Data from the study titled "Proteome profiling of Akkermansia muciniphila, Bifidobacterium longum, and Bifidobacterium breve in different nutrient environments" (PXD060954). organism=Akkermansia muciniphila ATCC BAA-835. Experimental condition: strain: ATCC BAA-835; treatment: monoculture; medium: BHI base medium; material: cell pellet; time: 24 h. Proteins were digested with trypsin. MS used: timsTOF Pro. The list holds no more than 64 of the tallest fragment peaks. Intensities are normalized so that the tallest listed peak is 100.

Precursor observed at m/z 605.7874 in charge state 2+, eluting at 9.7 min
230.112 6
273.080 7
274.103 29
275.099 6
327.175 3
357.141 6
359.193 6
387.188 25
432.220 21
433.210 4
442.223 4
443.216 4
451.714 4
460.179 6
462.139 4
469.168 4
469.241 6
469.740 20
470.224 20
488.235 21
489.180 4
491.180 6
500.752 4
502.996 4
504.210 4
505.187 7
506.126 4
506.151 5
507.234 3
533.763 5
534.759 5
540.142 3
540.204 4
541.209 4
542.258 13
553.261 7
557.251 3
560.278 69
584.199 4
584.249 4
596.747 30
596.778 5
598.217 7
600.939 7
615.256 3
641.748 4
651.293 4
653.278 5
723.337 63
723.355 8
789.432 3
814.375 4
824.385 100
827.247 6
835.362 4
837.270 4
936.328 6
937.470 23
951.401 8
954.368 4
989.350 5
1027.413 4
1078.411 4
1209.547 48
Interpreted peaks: 432.220 [y4]; 560.278 [y5 +Q]; 723.337 [y6 +Y]; 824.385 [y7 +T]; 937.470 [y8 +I]; 469.241 [y8(2+)]; 533.763 [y9(2+) +E]; 274.103 [b3 +SGE]; 387.188 [b4 +I]; 488.235 [b5 +T]; 651.293 [b6 +Y]; 542.258 [y5-H2O]; 553.261 [y10-H2O(2+)]; 470.224 [b5-H2O]; 359.193 [a4]; 596.778 [prec-H2O(2+)]
Ranking:
  SGEITYQAADR | near certain, 99%
Monoisotopic mass: 1209.5626 Da | Matched intensity: 58% | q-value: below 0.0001 | Protein's organism: Akkermansia muciniphila | Measured neutral mass: 1209.560 Da